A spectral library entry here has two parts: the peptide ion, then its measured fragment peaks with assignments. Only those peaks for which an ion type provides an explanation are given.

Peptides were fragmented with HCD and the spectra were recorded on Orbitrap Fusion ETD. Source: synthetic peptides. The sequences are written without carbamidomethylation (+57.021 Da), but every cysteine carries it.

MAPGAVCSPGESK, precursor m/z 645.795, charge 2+
129.10 4 y1-H2O
147.11 3 y1
175.09 3 a2
226.12 4 internal-APG
234.14 5 y2
325.18 5 internal-PGAV
517.26 5 y5
544.76 100 y11++
764.33 18 y7
863.39 6 y8
991.45 12 y10
1088.50 13 y11
Estimated probability: 0.99

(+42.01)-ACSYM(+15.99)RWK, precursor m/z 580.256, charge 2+
114.06 4 b1
129.10 23 y1-H2O
130.09 9 y1-NH3
133.04 51 C(cam) immonium
136.08 5 Y immonium
147.11 20 y1
159.09 3 W immonium
274.09 21 b2
333.19 5 y2
343.11 3 b3-H2O
361.12 4 b3
443.71 11 y6++
489.29 5 y3
491.73 37 y7-CH4SO++
514.72 4 y7-H2O++
515.22 6 y7-NH3++
523.73 45 y7++
548.25 100 precursor-CH4SO++
572.33 6 y4-CH4SO
636.33 10 y4
799.39 13 y5
822.43 24 y6-CH4SO
886.43 23 y6
1046.45 4 y7
Estimated probability: 0.90